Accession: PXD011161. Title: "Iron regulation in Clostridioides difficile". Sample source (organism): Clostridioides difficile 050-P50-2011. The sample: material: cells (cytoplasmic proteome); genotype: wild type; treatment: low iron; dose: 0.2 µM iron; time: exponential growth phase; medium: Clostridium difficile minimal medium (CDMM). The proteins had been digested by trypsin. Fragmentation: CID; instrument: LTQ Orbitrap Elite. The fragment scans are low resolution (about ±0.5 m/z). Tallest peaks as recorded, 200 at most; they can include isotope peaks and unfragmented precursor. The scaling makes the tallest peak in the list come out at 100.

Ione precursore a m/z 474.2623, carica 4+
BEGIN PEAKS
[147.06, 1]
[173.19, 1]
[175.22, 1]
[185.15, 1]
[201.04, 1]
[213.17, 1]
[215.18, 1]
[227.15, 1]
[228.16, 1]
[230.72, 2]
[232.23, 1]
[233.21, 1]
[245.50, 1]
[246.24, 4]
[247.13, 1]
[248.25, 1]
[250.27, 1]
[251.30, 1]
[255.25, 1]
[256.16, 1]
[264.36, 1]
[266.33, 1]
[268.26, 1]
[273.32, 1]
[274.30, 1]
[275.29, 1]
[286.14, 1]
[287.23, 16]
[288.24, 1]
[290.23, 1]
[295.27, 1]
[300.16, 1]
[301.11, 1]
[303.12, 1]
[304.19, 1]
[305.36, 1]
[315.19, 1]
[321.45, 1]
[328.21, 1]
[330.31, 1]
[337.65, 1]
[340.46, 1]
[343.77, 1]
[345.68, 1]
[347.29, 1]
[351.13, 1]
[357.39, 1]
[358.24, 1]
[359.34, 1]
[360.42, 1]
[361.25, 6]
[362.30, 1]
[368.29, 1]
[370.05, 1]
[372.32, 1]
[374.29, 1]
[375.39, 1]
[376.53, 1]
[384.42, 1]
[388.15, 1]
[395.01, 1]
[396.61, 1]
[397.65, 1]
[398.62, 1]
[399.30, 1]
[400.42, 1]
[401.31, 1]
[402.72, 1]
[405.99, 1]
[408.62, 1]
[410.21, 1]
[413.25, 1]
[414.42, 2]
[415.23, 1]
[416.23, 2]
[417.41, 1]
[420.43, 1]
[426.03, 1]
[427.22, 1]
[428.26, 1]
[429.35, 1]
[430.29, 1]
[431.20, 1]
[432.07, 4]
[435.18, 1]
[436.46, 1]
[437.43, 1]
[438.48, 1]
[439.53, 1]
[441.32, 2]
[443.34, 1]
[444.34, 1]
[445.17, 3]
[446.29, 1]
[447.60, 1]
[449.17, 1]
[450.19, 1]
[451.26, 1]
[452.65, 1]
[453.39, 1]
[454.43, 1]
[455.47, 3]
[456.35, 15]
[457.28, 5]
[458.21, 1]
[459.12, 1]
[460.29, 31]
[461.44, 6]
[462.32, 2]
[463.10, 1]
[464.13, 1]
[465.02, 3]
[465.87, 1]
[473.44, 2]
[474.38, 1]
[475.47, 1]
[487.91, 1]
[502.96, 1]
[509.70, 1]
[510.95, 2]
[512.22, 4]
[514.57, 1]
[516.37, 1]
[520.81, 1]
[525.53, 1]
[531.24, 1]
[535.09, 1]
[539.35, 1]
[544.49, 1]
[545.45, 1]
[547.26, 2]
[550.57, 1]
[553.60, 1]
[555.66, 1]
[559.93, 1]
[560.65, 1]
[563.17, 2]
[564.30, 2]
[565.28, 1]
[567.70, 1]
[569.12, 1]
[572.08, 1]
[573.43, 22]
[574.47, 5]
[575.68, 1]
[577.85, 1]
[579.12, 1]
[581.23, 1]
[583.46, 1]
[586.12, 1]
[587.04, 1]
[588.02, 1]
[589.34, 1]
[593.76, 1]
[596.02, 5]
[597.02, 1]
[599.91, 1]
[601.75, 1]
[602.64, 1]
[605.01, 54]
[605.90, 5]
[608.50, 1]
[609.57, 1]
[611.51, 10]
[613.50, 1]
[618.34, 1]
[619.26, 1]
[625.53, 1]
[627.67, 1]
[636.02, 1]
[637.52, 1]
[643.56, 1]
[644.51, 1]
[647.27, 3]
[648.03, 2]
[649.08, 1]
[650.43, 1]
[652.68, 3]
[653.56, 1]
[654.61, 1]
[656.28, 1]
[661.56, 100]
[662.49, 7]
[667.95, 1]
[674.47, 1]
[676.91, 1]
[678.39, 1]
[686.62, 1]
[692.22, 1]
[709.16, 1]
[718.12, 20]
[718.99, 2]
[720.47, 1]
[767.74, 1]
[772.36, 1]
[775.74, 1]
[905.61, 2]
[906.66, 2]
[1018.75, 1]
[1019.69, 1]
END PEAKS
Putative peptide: DTSLKVPHGESGIIVDVK (90%)
Calculated monoisotopic mass: 1893.0207 Da
Share of listed intensity explained: 60%
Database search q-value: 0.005
Identified fragments: [(230.72, "y(4) 2+"), (246.24, "y(2)"), (287.23, "y(5) 2+"), (361.25, "y(3)"), (362.30, "y(3) M+1"), (460.29, "y(4)"), (461.44, "y(4) M+1"), (512.22, "b(15) 3+"), (573.43, "y(5)"), (574.47, "y(5) M+1"), (596.02, "b(12)-H2O 2+"), (605.01, "b(12) 2+"), (661.56, "b(13) 2+"), (718.12, "b(14) 2+")]